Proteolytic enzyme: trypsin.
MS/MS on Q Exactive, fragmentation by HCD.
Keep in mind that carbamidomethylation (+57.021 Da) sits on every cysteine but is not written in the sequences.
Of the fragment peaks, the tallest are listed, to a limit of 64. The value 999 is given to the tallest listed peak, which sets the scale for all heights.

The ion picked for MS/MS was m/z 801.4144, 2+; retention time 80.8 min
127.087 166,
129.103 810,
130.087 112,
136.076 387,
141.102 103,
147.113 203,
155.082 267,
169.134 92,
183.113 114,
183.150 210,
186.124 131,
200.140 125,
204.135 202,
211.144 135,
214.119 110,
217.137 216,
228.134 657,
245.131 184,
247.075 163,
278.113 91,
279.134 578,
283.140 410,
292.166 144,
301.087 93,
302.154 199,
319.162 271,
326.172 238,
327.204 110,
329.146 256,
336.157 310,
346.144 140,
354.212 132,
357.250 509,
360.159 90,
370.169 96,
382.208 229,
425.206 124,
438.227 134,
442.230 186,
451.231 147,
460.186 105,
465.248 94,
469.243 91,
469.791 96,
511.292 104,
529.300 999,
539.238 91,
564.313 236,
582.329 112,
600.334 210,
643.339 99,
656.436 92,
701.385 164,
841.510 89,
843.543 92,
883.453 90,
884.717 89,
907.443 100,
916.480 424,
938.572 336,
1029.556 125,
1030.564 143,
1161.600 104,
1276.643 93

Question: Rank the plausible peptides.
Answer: INVDMISQTAPIDGK, probability 99%

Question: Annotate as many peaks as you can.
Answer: 529.30: y5, 129.10: y1-H2O, 228.13: b2, 916.48: y9, 319.16: y3, 329.15: int. NVD, 326.17: int. PID, 600.33: y6, 147.11: y1, 204.14: y2, 442.23: b4, 701.39: y7, 1030.56: y10 iso1, 346.14: int. VDM, 186.12: y2-H2O, 200.14: a2, 1029.56: y10, 425.21: b4-NH3, 130.09: y1-NH3, 582.33: y6-H2O, 327.20: b3, 460.19: int. NVDM, 511.29: y5-H2O, 360.16: int. DMI

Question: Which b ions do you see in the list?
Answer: b2, b3 and b4.

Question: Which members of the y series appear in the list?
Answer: y1, y2, y3, y5, y6, y7, y9 and y10.

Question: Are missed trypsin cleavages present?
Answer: It has none.